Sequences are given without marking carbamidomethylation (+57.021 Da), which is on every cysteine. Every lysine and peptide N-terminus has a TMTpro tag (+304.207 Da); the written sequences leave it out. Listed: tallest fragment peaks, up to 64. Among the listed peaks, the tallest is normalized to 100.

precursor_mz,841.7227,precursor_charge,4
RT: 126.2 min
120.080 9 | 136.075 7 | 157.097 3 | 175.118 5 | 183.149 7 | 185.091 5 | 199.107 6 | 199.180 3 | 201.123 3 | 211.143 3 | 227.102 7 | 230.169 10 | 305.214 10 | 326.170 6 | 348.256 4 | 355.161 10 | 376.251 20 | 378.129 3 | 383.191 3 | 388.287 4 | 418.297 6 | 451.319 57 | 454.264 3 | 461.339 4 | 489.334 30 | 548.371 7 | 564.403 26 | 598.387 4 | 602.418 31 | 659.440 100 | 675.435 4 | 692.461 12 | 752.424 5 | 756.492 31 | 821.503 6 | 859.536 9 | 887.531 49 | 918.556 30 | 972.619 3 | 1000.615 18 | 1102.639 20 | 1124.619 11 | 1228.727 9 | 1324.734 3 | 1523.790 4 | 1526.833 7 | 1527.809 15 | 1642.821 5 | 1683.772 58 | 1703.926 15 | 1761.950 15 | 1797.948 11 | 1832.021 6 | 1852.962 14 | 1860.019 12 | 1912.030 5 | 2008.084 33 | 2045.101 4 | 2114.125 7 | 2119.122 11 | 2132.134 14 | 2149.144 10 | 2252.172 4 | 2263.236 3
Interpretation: AILGPMLLDQPLDGVTTSLPSPEQLK with a sodium ion in place of a proton (+21.982 Da) (unlocalised)
Confidence: 90%
From protein: 1-phosphatidylinositol 4,5-bisphosphate phosphodiesterase delta-1 (Plcd1, Q8R3B1)
Annotation: int GV at 157.097, int PL-CO at 183.149, int PS at 185.091, int PE-CO at 199.107, int VT at 201.123, int PL at 211.143, int PE at 227.102, tag ion at 305.214, a1 at 348.256, int PEQ at 355.161, b1 at 376.251, y1 at 451.319, a2 at 461.339, b2 at 489.334, y2 at 564.403, b3 at 602.418, b4 at 659.440, y3-NH3 at 675.435, y3 at 692.461, b5 at 756.492, y4 at 821.503, a6 at 859.536, b6 at 887.531, y5 at 918.556, a7 at 972.619, b7 at 1000.615, y7 at 1102.639, b9 at 1228.727, b13 at 1703.926, y14 at 1797.948, a15 at 1832.021, b15 at 1860.019, y16 at 2008.084, b17-NH3 at 2045.101, y17-NH3 at 2119.122, b18-NH3 at 2132.134, b18 at 2149.144

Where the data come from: Biological source: Mus musculus. Experimental condition: material: chondrocytes; extract: total protein (unenriched); fraction: 01. Peptides were generated by digestion with trypsin. Mass spectrometer: Orbitrap Fusion Lumos.